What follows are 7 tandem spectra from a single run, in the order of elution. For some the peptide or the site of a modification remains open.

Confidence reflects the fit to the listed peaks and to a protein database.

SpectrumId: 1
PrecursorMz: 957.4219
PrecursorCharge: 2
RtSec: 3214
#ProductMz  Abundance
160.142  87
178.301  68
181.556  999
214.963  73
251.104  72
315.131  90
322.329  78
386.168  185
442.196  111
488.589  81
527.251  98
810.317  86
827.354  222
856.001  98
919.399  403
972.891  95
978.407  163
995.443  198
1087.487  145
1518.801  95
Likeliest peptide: [Carbamidomethyl]-AGEAPTENPAPATEQSSAE
Chance of being right: 0.20
Could also be: AGE[Carbamidomethyl]APTENPAPATEQSSAE, probability 0.15; none of these, probability 0.65
The fragments leave the site open.
Ions assigned (best match):
919.399 y9
1087.487 y11 +PA
315.131 b3 +[Carbamidomethyl]-AGE
386.168 b4 +A
827.354 b8
995.443 b10 +PA
978.407 b10-NH3
442.196 PTEN internal

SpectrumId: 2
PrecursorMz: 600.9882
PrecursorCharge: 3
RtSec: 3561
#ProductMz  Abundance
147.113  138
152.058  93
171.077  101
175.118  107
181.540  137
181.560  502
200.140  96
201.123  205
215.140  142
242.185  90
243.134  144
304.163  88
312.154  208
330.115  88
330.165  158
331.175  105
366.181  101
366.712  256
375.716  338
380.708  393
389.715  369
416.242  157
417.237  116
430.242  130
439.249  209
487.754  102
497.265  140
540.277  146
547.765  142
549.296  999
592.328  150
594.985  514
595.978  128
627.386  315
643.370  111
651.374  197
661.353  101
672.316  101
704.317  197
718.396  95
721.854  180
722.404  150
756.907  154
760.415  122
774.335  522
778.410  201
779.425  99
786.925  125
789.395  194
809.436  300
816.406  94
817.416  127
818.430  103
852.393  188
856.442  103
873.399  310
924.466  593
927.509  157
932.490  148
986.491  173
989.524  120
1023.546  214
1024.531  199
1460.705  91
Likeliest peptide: EVHK[Carbamidomethyl]QVVDSAYEVIK
Chance of being right: 0.70
Could also be: none of these, probability 0.30
Ions assigned:
147.113 y1 +K
651.374 y5
722.404 y6 +A
809.436 y7 +S
924.466 y8 +D
1023.546 y9 +V
718.396 y12++ +K[Carbamidomethyl]QV
786.925 y13++ +H
366.181 b3 +EVH
778.410 b6 +K[Carbamidomethyl]QV
389.715 b6++
439.249 b7++ +V
540.277 b9++ +DS
721.854 b12++ +AYE
242.185 y2-H2O
661.353 b5-H2O
331.175 b5-H2O++
760.415 b6-H2O
380.708 b6-H2O++
430.242 b7-H2O++
487.754 b8-H2O++
201.123 a2
594.985 precursor-H2O+++

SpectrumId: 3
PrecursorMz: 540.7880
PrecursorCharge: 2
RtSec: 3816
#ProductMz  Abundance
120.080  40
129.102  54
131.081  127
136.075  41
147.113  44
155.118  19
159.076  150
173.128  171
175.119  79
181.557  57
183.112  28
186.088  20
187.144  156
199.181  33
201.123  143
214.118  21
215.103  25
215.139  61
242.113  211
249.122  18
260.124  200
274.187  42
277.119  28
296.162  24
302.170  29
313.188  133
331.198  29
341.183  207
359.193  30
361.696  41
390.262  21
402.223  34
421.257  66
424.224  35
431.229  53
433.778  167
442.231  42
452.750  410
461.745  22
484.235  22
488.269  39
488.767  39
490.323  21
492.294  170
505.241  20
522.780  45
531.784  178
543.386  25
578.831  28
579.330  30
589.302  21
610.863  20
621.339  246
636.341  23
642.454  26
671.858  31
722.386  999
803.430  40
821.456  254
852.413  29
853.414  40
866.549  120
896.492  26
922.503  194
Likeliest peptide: SATVTEAFVR
Chance of being right: 0.99
PTMs: none
Molecular formula: C47H77N13O16
Ions assigned:
175.119 y1 +R
274.187 y2 +V
421.257 y3 +F
492.294 y4 +A
621.339 y5 +E
722.386 y6 +T
361.696 y6++
821.456 y7 +V
922.503 y8 +T
159.076 b2 +SA
260.124 b3 +T
359.193 b4 +V
302.170 y5-H2O++
402.223 y7-H2O++
452.750 y8-H2O++
488.269 y9-H2O++
488.767 y9-NH3++
242.113 b3-H2O
341.183 b4-H2O
442.231 b5-H2O
131.081 a2
331.198 a4
531.784 precursor-H2O++
173.128 TV-CO internal
183.112 TV-H2O internal
201.123 TV internal
120.080 immonium F

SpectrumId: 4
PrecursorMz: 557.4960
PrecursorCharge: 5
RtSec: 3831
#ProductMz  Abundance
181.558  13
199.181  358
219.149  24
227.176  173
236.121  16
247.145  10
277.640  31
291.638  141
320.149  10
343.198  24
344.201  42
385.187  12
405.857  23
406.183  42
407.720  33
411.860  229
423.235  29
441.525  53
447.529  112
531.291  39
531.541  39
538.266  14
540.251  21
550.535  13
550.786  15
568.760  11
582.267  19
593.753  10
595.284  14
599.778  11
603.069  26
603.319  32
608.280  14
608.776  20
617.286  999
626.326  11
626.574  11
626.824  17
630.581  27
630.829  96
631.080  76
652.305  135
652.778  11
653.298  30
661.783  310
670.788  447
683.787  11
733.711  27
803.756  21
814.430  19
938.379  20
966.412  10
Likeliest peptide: VFQPLPHENKPLTLSSYQTNK[Carbamidomethyl]ER
Chance of being right: 0.20
Could also be: VFQPLPHENKPLTLSSYQTNKE[Carbamidomethyl]R, probability 0.10; none of these, probability 0.70
The fragments leave the site open.
Ions assigned (best match):
603.319 y4
733.711 y18+++
803.756 y20+++ +PL
247.145 b2 +VF
814.430 y6-H2O
407.720 y6-H2O++
219.149 a2

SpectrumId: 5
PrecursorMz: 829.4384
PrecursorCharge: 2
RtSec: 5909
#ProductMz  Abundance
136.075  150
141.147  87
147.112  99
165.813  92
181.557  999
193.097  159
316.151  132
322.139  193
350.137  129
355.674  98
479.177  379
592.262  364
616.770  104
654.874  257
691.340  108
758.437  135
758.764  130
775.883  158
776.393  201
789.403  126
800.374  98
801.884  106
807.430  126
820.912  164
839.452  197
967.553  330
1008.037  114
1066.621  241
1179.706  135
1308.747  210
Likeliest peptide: [Carbamidomethyl]-YEEIVKEVSTYIK
Chance of being right: 0.65
Could also be: YE[Carbamidomethyl]EIVKEVSTYIK, probability 0.10; none of these, probability 0.25
The fragments leave the site open.
Ions assigned (best match):
147.112 y1 +K
839.452 y7
967.553 y8 +K
1066.621 y9 +V
1179.706 y10 +I
1308.747 y11 +E
654.874 y11++
350.137 b2 +[Carbamidomethyl]-YE
479.177 b3 +E
592.262 b4 +I
691.340 b5 +V
193.097 a1
322.139 a2
820.912 precursor-NH3++
316.151 EVS internal
136.075 immonium Y

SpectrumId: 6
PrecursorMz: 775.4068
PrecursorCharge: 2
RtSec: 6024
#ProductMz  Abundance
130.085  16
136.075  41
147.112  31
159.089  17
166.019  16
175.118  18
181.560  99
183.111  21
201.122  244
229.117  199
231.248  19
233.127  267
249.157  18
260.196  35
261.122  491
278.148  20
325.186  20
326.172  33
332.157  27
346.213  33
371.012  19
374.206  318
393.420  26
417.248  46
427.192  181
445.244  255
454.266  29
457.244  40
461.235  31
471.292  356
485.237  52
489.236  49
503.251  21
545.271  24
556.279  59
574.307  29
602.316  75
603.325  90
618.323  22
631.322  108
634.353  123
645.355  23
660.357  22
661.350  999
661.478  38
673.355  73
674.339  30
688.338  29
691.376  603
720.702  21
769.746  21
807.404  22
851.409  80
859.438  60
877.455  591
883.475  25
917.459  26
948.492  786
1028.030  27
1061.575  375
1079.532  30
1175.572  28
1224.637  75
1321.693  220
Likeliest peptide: VEPYIAWGYPNLK
Chance of being right: 0.99
PTMs: none
Molecular formula: C76H108N16O19
Ions assigned:
147.112 y1 +K
260.196 y2 +L
471.292 y4 +PN
634.353 y5 +Y
691.376 y6 +G
877.455 y7 +W
948.492 y8 +A
1061.575 y9 +I
1224.637 y10 +Y
1321.693 y11 +P
661.350 y11++
229.117 b2 +VE
326.172 b3 +P
489.236 b4 +Y
602.316 b5 +I
673.355 b6 +A
859.438 b7 +W
130.085 y1-NH3
454.266 y4-NH3
201.122 a2
461.235 a4
645.355 a6
233.127 PY-CO internal
261.122 PY internal
325.186 PNL internal
374.206 PYI internal
445.244 PYIA internal
503.251 EPYI internal
631.322 PYIAW internal
136.075 immonium Y
159.089 immonium W

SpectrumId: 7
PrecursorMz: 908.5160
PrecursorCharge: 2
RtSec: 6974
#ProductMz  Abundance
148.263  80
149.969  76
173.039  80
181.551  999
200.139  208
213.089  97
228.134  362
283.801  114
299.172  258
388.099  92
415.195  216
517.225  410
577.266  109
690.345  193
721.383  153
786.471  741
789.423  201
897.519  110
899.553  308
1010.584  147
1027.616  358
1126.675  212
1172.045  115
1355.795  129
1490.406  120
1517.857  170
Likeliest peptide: NLAYDIVQLPTGLTGIK
Chance of being right: 0.90
PTMs: none
Molecular formula: C83H138N20O25
Ions assigned:
786.471 y8
899.553 y9 +L
1027.616 y10 +Q
1126.675 y11 +V
1517.857 y14 +YDI
228.134 b2 +NL
299.172 b3 +A
577.266 b5 +YD
690.345 b6 +I
789.423 b7 +V
1010.584 y10-NH3
200.139 a2

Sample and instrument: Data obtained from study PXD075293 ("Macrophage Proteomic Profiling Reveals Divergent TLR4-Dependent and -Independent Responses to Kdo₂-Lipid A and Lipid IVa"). Species sampled: Mus musculus. Immortalized mouse bone-marrow-derived macrophages were stimulated with hexa-acylated Kdo2-lipid A or tetra-acylated lipid IVa extracellularly, by transfection, or by Pam3CSK4 priming followed by transfection (non-canonical inflammasome stimulation), and profiled by label-free proteomics. These runs are a pilot comparing acyloxyacyl hydrolase (AOAH) knockout and wild-type macrophages under double stimulation with Kdo2-lipid A. Experimental condition: strain: immortalized bone-marrow-derived macrophages (iBMDM); material: cells; genotype: wild type; treatment: Pam3CSK4 priming then transfected Kdo2-lipid A (double stimulation); time: 6 h priming then 24 h transfection. For digestion, trypsin was used. Spectra were recorded on LTQ Orbitrap Elite using HCD fragmentation.